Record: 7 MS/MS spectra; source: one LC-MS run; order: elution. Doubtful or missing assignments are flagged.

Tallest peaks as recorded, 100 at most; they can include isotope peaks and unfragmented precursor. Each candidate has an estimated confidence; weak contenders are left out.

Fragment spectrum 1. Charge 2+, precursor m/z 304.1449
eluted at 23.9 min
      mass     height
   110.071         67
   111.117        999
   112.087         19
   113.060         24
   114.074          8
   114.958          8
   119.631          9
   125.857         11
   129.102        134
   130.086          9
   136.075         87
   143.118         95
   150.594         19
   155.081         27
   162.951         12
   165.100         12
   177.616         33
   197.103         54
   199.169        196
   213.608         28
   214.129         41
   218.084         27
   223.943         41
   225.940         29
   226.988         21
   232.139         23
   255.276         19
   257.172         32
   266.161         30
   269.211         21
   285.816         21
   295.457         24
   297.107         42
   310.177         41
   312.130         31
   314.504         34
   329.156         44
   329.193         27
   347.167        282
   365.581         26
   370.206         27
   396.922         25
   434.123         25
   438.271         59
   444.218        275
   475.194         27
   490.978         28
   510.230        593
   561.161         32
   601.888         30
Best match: unknown

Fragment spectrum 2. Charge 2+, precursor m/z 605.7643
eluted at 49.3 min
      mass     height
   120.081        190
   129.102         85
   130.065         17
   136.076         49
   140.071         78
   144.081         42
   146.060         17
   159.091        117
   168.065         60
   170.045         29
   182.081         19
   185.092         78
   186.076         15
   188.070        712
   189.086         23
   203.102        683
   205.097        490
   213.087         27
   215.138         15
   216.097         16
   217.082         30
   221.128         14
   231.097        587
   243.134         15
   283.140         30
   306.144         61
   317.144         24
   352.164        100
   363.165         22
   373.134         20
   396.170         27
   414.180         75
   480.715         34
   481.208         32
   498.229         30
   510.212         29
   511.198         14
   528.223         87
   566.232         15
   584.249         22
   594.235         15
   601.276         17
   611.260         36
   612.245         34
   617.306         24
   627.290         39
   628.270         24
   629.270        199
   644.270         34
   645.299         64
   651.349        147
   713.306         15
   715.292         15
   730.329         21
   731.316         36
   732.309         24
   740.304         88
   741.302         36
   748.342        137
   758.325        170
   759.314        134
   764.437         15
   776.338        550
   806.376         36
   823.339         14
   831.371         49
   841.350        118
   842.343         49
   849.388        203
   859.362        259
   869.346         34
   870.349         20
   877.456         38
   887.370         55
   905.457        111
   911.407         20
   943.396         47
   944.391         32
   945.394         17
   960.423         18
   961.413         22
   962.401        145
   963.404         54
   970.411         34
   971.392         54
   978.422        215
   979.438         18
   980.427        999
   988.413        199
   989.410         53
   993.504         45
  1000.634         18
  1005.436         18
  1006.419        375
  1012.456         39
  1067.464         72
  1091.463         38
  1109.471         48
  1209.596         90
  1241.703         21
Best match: unknown

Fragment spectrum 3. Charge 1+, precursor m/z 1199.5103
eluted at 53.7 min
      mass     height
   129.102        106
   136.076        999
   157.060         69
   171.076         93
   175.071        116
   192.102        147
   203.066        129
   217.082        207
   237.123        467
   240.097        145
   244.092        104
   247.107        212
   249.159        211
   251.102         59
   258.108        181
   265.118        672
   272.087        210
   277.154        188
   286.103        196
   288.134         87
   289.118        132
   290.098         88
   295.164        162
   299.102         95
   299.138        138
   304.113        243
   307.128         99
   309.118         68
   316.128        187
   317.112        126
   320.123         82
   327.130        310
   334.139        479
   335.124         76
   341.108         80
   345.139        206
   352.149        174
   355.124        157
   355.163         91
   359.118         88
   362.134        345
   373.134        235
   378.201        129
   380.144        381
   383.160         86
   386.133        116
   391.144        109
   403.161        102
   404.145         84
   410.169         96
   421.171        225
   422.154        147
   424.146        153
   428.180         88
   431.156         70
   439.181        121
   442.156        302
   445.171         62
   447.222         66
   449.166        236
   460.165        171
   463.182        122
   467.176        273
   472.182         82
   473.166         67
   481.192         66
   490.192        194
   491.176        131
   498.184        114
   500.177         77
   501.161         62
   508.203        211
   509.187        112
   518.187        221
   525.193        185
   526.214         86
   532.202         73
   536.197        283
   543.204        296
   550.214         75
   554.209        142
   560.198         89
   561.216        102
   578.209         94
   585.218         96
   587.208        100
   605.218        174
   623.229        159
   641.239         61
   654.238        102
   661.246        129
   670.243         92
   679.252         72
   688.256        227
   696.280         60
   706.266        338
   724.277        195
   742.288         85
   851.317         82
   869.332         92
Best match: YTDSSSTYLY (confidence 0.95)
Fragment ions:
ion	m/z
Y immonium	136.08
a2+	237.12
b2+	265.12
int. DSS-H2O	272.09
y2-H2O+	277.15
int. TDS-H2O	286.10
int. DSS	290.10
y2+	295.16
int. TDS	304.11
a3+	352.15
int. TYL	378.20
b3+	380.14
int. TDSS	391.14
a4+	439.18
b4+	467.18
a5+	526.21
b5-H2O+	536.20
b5+	554.21
b6-H2O+	623.23
b6+	641.24
b7-H2O+	724.28
b7+	742.29

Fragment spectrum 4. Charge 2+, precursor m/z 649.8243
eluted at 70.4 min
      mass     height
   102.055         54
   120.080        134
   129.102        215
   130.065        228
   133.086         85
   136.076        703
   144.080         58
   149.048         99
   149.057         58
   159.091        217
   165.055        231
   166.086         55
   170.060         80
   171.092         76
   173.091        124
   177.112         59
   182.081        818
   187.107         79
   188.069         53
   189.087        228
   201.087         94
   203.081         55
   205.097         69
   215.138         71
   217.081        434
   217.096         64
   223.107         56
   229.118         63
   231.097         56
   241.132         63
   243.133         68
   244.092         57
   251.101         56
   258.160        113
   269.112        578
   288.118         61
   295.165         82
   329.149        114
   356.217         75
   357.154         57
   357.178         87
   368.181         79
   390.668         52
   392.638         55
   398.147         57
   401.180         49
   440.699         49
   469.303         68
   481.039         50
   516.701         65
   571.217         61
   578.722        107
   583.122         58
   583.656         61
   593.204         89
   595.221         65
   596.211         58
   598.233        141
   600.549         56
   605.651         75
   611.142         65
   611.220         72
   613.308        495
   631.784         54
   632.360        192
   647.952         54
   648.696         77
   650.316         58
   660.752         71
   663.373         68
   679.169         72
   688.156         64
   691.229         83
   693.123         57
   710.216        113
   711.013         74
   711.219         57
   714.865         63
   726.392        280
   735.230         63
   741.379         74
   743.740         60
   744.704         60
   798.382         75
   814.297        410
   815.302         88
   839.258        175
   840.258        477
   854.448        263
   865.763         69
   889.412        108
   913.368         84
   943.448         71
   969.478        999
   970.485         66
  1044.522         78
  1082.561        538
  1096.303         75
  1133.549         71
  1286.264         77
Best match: SELDQIQRYF (confidence 0.98)
Fragment ions:
ion	m/z
E immonium	102.06
F immonium	120.08
Y immonium	136.08
y1+	166.09
a2+	189.09
b2+	217.08
y2+	329.15
int. LDQ	357.18
y4+	613.31
y5+	726.39
y6+	854.45
y7+	969.48
y7+ 13C	970.49
y8+	1082.56
b9+	1133.55

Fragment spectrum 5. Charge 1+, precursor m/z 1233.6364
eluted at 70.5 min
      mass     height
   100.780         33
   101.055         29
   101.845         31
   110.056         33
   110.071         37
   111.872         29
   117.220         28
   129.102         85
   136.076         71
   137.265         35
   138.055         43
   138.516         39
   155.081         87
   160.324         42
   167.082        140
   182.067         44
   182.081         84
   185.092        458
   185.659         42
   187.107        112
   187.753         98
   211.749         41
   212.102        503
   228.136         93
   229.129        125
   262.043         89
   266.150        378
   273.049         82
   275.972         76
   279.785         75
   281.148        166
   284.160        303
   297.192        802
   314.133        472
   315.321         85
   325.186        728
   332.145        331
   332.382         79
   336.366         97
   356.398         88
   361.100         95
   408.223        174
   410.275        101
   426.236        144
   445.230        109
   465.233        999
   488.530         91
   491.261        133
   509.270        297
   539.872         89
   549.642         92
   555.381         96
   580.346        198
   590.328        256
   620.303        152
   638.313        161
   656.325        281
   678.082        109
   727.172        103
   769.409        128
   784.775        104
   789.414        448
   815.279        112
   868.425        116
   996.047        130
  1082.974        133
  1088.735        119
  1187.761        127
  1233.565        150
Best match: TTEIPGGLPSVY (confidence 0.95)
Fragment ions:
ion	m/z
Y immonium	136.08
y1+	182.08
int. PGG	212.10
int. GGL	228.14
int. PSV-H2O	266.15
y2+	281.15
int. PSV	284.16
int. IPGG	325.19
b3+	332.15
b4+	445.23
y4+	465.23
int. PGGLPS	509.27
b7-H2O+	638.31
b7+	656.33
b8+	769.41
y8+	789.41

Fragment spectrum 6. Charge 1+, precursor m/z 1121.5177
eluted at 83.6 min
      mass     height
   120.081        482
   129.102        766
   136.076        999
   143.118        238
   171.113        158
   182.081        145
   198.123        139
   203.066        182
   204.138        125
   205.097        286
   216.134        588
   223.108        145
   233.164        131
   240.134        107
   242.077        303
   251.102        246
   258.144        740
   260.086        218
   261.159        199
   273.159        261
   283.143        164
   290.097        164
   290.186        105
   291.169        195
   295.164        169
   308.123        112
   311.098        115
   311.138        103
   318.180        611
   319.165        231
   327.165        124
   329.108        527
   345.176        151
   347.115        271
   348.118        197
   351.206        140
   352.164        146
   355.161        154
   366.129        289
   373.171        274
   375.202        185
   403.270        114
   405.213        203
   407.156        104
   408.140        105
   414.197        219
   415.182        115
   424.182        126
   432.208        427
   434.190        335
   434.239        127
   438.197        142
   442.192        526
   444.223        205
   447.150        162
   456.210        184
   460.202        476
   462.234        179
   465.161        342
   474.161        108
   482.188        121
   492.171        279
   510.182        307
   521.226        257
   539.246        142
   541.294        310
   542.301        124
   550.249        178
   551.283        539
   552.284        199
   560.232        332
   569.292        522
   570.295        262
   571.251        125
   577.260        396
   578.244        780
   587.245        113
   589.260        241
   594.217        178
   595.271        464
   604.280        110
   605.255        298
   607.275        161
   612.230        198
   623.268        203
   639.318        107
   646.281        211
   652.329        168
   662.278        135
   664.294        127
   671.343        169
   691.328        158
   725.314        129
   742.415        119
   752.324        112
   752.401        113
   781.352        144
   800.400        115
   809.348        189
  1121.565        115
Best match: YSDSGLFGIY (confidence 0.95)
Fragment ions:
ion	m/z
F immonium	120.08
Y immonium	136.08
y1+	182.08
a2+	223.11
b2+	251.10
y2+	295.16
b3+	366.13
a5+	482.19
b5-H2O+	492.17
b5+	510.18
a6+	595.27
b6-H2O+	605.26
b6+	623.27
b7-H2O+	752.32
b8-H2O+	809.35

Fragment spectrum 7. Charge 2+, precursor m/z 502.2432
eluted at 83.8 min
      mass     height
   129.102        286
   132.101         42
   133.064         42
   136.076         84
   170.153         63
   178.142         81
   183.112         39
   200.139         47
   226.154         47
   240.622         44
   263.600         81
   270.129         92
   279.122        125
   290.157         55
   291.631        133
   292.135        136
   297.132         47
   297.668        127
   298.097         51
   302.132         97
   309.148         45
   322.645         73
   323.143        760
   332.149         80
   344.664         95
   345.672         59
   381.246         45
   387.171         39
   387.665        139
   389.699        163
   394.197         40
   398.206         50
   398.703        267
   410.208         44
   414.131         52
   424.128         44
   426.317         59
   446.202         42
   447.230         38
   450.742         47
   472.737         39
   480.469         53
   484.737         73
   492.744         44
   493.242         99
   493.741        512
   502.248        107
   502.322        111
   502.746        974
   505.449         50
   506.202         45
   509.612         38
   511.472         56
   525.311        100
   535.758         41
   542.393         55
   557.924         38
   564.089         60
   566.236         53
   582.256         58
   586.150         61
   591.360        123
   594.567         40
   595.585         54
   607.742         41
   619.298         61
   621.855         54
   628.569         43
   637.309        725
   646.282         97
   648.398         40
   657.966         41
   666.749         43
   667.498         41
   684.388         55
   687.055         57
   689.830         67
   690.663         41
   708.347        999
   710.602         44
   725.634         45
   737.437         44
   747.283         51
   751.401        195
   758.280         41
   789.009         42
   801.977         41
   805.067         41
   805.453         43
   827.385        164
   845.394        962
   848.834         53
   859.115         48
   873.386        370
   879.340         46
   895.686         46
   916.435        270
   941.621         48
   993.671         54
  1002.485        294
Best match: no peptide assigned

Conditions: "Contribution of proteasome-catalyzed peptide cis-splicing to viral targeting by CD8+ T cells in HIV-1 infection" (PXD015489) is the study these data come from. Source species: Homo sapiens. Experimental condition: strain: C8166; material: T cell line cells; treatment: uninfected; extract: HLA class I-bound peptides (W6/32 immunoprecipitation). The samples were not digested with a protease. The data come from Orbitrap Fusion Lumos.